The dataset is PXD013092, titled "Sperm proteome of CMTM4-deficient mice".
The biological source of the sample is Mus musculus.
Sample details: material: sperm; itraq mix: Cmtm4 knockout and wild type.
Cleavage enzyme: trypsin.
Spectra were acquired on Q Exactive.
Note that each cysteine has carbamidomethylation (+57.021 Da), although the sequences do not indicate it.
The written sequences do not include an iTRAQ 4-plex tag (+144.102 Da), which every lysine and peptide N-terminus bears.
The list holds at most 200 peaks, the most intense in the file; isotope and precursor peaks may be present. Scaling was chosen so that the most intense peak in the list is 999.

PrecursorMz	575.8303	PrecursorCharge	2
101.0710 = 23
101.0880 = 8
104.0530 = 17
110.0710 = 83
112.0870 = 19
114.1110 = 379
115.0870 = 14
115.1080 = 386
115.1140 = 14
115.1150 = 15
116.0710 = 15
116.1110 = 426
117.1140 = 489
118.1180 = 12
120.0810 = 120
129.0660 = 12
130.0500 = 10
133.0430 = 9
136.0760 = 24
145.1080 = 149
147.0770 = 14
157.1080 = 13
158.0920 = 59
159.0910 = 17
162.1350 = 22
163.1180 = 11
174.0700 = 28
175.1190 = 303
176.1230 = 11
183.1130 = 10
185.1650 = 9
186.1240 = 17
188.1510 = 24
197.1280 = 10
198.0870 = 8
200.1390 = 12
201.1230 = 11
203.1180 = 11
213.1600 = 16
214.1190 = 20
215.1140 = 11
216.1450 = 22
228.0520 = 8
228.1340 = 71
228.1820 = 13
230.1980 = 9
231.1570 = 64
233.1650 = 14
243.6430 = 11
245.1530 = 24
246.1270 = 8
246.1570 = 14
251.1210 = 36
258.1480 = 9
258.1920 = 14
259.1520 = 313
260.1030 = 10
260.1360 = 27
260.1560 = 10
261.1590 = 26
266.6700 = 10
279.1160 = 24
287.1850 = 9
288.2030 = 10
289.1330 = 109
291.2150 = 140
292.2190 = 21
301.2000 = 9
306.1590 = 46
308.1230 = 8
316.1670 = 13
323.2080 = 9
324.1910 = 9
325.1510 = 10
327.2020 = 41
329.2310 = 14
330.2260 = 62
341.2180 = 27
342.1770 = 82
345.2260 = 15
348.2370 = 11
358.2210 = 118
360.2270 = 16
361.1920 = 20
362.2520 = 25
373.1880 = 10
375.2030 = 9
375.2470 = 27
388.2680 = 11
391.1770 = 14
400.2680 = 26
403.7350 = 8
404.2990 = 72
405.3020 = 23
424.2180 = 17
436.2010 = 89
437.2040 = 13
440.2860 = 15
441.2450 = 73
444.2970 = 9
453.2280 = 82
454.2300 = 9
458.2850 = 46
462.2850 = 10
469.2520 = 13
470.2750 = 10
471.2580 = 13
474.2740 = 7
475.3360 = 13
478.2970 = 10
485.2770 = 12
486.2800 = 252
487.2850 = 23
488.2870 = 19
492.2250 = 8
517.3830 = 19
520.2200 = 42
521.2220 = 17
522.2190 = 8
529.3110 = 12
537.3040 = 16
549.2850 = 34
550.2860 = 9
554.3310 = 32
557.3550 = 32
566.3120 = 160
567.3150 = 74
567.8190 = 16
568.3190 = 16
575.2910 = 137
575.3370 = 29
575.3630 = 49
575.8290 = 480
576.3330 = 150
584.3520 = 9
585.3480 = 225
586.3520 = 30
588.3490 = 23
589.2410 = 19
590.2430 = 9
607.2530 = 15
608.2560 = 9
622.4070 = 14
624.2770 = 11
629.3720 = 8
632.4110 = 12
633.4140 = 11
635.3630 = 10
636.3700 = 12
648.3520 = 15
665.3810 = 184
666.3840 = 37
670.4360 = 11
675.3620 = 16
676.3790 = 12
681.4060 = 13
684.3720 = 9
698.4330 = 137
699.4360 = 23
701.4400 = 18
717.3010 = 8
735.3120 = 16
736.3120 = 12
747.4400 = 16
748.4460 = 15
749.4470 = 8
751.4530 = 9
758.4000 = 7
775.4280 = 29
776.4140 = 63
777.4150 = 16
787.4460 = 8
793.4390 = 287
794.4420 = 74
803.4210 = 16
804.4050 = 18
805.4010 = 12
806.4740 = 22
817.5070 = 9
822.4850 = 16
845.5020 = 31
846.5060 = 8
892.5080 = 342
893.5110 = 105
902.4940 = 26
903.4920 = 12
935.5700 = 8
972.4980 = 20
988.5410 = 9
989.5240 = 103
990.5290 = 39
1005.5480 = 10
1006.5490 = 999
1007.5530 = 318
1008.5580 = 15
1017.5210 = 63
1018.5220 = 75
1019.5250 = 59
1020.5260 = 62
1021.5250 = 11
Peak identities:
175.1190  y(1)
306.1590  y(2)
453.2280  y(3)
566.3120  y(4)
665.3810  y(5)
793.4390  y(6)
892.5080  y(7)
259.1520  b(1)
358.2210  b(2)
486.2800  b(3)
585.3480  b(4)
698.4330  b(5)
845.5020  b(6)
157.1080  y(1)-H2O
158.0920  y(1)-NH3
289.1330  y(2)-NH3
436.2010  y(3)-NH3
549.2850  y(4)-NH3
648.3520  y(5)-NH3
776.4140  y(6)-NH3
469.2520  b(3)-NH3
681.4060  b(5)-NH3
231.1570  a(1)
330.2260  a(2)
458.2850  a(3)
557.3550  a(4)
670.4360  a(5)
817.5070  a(6)
575.8290  precursor++
185.1650  VL-CO internal
200.1390  VQ-CO internal
213.1600  VL internal
228.1340  VQ internal
233.1650  LF-CO internal
251.1210  FM-CO internal
261.1590  LF internal
279.1160  FM internal
327.2020  VQV internal
341.2180  QVL internal
360.2270  VLF internal
440.2860  VQVL internal
488.2870  QVLF internal
101.0710  Imm-Q
104.0530  Imm-M
112.0870  Imm-R-NH3
120.0810  Imm-F
145.1080  whole tag
114.1110  reporter
115.1080  reporter
115.1140  reporter
115.1150  reporter
116.1110  reporter
117.1140  reporter
118.1180  reporter isotope
176.1230  y(1) isotope
260.1560  b(1) isotope
437.2040  y(3)-NH3 isotope
454.2300  y(3) isotope
487.2850  b(3) isotope
550.2860  y(4)-NH3 isotope
567.3150  y(4) isotope
568.3190  y(4) 2nd isotope
576.3330  precursor++ isotope
586.3520  b(4) isotope
666.3840  y(5) isotope
699.4360  b(5) isotope
777.4150  y(6)-NH3 isotope
794.4420  y(6) isotope
846.5060  b(6) isotope
893.5110  y(7) isotope
Best match: NVQVLFMR
How sure: 99%
Mods: only the fixed ones | Chemical formula: C49[13C]3H87N14[15N]O12S | Error: +0.9 ppm | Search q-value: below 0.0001 | Residues whose order the peaks leave open: none